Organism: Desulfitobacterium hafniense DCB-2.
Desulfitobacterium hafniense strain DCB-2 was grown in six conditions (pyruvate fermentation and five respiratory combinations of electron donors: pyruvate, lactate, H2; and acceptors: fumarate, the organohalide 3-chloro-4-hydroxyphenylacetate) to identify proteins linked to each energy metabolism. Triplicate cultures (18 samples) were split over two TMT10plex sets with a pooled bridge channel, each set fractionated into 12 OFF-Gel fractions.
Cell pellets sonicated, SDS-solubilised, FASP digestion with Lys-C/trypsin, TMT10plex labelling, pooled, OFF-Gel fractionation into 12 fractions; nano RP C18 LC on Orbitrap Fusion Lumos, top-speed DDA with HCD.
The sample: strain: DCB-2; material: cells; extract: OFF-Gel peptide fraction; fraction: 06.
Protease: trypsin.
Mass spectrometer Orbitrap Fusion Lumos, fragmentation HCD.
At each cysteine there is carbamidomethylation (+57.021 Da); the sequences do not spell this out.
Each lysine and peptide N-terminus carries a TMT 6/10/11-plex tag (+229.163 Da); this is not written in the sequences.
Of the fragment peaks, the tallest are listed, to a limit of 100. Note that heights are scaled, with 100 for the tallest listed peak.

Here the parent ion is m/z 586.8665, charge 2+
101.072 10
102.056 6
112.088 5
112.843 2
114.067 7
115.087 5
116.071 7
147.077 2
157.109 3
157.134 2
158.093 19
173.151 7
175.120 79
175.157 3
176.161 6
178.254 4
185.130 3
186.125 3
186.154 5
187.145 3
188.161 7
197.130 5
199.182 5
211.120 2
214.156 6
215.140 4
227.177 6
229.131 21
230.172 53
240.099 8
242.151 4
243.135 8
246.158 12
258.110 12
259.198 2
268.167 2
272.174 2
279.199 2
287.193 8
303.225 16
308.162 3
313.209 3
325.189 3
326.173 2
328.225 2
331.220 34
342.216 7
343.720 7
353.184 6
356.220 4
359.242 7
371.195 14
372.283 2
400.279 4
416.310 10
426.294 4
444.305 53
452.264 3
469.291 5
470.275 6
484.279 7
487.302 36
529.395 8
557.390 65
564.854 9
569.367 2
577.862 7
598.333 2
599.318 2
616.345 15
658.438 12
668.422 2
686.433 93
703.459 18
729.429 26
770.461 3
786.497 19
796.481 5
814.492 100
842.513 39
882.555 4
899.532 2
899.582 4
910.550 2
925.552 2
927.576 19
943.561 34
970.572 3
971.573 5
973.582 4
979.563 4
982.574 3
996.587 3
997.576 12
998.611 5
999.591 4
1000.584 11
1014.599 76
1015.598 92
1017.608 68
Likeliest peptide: TLLEQIAR
How sure: confident
Calculated monoisotopic mass: 1171.7128 Da
Precursor error: +4.8 ppm
Explained intensity: 66%
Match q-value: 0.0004
Organism: Desulfitobacterium hafniense
Order not fixed by the main ion series: none
Fragment annotation: 101.072 Imm-Q; 102.056 Imm-E; 112.088 Imm-R-NH3; 157.109 y(1)-H2O; 157.134 int(IA-CO); 158.093 y(1)-NH3; 175.120 y(1); 185.130 int(IA); 199.182 int(LL-CO); 214.156 int(QI-CO); 215.140 int(LE-CO); 227.177 int(LL); 229.131 y(2)-NH3; 230.172 whole tag; 240.099 int(EQ-H2O); 242.151 int(QI); 243.135 int(LE); 246.158 y(2); 258.110 int(EQ); 303.225 a(1); 331.220 b(1); 342.216 y(3)-NH3; 353.184 int(LEQ-H2O); 356.220 int(LLE); 359.242 y(3); 371.195 int(LEQ); 416.310 a(2); 426.294 b(2)-H2O; 444.305 b(2); 469.291 y(4)-H2O; 470.275 y(4)-NH3; 484.279 int(LLEQ); 487.302 y(4); 529.395 a(3); 557.390 b(3); 577.862 p-H2O²⁺; 598.333 y(5)-H2O; 599.318 y(5)-NH3; 616.345 y(5); 658.438 a(4); 668.422 b(4)-H2O; 686.433 b(4); 729.429 y(6); 786.497 a(5); 796.481 b(5)-H2O; 814.492 b(5); 842.513 y(7); 899.582 a(6); 910.550 b(6)-NH3; 927.576 b(6); 998.611 b(7)